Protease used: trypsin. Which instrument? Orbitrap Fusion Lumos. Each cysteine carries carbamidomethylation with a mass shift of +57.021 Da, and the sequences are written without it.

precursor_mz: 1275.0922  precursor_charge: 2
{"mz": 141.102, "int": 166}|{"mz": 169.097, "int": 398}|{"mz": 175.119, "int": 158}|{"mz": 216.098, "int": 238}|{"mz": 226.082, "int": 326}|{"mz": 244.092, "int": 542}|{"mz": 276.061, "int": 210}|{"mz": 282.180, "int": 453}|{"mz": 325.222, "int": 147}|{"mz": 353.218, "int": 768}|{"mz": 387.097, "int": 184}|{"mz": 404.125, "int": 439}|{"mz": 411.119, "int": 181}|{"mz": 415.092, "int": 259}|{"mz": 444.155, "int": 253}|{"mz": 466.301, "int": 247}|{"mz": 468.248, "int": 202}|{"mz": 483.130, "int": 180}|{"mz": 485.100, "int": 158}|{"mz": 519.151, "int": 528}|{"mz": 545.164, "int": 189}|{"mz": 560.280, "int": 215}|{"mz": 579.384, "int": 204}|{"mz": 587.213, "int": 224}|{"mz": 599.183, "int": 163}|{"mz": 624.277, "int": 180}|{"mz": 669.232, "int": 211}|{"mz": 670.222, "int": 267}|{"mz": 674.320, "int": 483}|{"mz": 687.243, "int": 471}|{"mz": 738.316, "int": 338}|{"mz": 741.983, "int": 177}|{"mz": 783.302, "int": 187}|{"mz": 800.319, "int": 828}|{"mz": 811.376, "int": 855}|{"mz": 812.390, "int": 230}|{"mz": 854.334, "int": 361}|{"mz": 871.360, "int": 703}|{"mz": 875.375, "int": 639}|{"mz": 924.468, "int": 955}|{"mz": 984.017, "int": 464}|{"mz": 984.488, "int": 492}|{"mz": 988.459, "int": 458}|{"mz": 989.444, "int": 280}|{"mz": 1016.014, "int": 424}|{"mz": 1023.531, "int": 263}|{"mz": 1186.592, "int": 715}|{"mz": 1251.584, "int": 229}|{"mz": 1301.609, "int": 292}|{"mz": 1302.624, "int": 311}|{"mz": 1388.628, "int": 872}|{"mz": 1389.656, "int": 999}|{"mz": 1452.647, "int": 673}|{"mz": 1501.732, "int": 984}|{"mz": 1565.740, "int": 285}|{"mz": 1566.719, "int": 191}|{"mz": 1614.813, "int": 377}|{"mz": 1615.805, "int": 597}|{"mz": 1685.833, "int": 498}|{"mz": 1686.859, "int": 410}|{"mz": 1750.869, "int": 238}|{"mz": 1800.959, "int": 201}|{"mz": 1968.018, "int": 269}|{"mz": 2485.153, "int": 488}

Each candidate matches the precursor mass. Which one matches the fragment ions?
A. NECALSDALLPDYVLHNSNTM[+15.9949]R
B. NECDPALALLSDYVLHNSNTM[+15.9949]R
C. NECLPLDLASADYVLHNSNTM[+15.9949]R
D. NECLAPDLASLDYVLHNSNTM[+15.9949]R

Selected: B, NECDPALALLSDYVLHNSNTM[+15.9949]R. Matched fragment ions of the b and y series: 7 for A, 14 for B, 7 for C and 9 for D.

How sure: 99%
Marked peaks: y1 = 175.119, a2 = 216.098, b2-H2O = 226.082, b2 = 244.092, int PAL = 282.180, int PALA = 353.218, b3-NH3 = 387.097, b3 = 404.125, int CDPA = 444.155, int PALAL = 466.301, b4 = 519.151, y5-CH4SO = 560.280, int PALALL = 579.384, b5-NH3 = 599.183, y5 = 624.277, b6-H2O = 669.232, b6-NH3 = 670.222, y11-H2O^2+ = 674.320, b6 = 687.243, y6 = 738.316, b7-NH3 = 783.302, b7 = 800.319, y7-CH4SO = 811.376, b8-NH3 = 854.334, b8 = 871.360, y7 = 875.375, y8-CH4SO = 924.468, y18-CH4SO^2+ = 984.017, y8 = 988.459, y18^2+ = 1016.014, y9-CH4SO = 1023.531, y10-CH4SO = 1186.592, y12 = 1452.647, y13-CH4SO = 1501.732, y13 = 1565.740, y14-CH4SO = 1614.813, y14-CH4SO isotope = 1615.805